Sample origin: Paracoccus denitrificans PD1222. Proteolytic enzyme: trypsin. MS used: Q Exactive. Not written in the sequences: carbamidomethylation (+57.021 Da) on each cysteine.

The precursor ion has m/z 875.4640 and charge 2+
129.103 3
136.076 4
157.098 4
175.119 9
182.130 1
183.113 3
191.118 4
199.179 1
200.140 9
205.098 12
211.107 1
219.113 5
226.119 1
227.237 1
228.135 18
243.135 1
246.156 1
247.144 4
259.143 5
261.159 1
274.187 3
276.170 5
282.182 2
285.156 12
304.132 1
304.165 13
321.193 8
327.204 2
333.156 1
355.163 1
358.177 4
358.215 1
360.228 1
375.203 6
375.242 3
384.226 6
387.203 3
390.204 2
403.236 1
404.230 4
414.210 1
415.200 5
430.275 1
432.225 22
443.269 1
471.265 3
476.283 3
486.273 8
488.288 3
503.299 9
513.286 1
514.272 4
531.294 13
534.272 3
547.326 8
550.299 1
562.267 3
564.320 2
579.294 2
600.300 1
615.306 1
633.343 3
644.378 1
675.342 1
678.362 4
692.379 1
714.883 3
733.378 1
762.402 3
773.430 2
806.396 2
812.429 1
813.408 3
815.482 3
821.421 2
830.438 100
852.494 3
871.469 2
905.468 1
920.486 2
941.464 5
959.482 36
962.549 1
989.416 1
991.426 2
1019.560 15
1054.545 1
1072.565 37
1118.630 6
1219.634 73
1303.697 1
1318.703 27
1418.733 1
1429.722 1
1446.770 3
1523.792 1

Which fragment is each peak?
y1 = 175.119, y2 = 276.170, y4 = 476.283, y5 = 547.326, y7 = 733.378, y8 = 830.438, y9 = 959.482, y10 = 1072.565, y11 = 1219.634, y12 = 1318.703, y13 = 1446.770, b2 = 205.098, b3 = 304.165, b4 = 432.225, b5 = 531.294, b6 = 678.362, b8 = 920.486, y2-NH3 = 259.143, y8-H2O = 812.429, y8-NH3 = 813.408, y9-H2O = 941.464, y10-H2O = 1054.545, y13-H2O++ = 714.883, b4-H2O = 414.210, b4-NH3 = 415.200, b5-H2O = 513.286, b5-NH3 = 514.272, a4 = 404.230, a5 = 503.299, internal GV-CO = 129.103, internal GV = 157.098, internal VQ-CO = 200.140, internal VQ = 228.135, internal LE = 243.135, internal VF = 247.144, internal FL = 261.159, internal GVQ = 285.156, internal VQV = 327.204, internal PGEA = 355.163, internal VFL = 360.228, internal QVF = 375.203, internal GVQV = 384.226, internal FLE = 390.204, internal QVFL = 488.288

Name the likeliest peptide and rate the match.
* FGVQVFLEPGEASITR - almost certain, 99%

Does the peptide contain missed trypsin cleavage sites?
No missed cleavages.

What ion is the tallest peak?
The identity of the m/z 830.438 peak is y8: the last 8 residues (PGEASITR), charge 1+.

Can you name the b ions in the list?
b2, b3, b4, b5, b6 and b8.